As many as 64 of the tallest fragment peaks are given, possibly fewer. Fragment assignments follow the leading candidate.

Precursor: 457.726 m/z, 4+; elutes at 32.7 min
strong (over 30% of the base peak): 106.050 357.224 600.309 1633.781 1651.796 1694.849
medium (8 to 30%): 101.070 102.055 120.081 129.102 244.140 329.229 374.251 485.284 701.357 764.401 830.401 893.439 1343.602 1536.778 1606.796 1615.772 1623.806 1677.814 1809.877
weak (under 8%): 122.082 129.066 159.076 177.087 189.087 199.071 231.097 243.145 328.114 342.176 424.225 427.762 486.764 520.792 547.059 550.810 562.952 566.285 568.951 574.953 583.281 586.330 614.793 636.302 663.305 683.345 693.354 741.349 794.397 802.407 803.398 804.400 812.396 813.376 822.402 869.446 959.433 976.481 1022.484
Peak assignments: 106.05 = y1 +S, 177.09 = y2 +A, 741.35 = y7, 869.45 = y8 +K, 614.79 = y11^2 +TEE, 1343.60 = y12 +D, 244.14 = b2 +RS, 357.22 = b3 +L, 485.28 = b4 +Q, 243.15 = b4^2, 600.31 = b5 +D, 701.36 = b6 +T, 830.40 = b7 +E, 959.43 = b8 +E, 1651.80 = b14, 574.95 = b15^3 +A, 159.08 = y2-H2O, 636.30 = y6-H2O, 663.31 = y12-H2O^2, 583.28 = b5-NH3, 683.35 = b6-H2O, 342.18 = b6-H2O^2, 812.40 = b7-H2O, 813.38 = b7-NH3, 1633.78 = b14-H2O, 329.23 = a3, 802.41 = a7, 1623.81 = a14, 231.10 = int. TE, 101.07 = immonium Q, 102.06 = immonium E, 120.08 = immonium F
Peptide: RSLQDTEEKSRSFSAS
ID confidence: 99%
Chemical formula: C74H122N24O30; Backbone bonds with an ion: 10 of 15; Source protein: Pro-glucagon (GCG, P01275); Protein's organism: Homo sapiens; Order not fixed by the main ion series: R1-S2, S10-S14

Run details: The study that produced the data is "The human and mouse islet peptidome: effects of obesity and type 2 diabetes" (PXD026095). Species in the dataset: Homo sapiens and Mus musculus. The samples were not digested with a protease. Acquisition instrument: Q Exactive.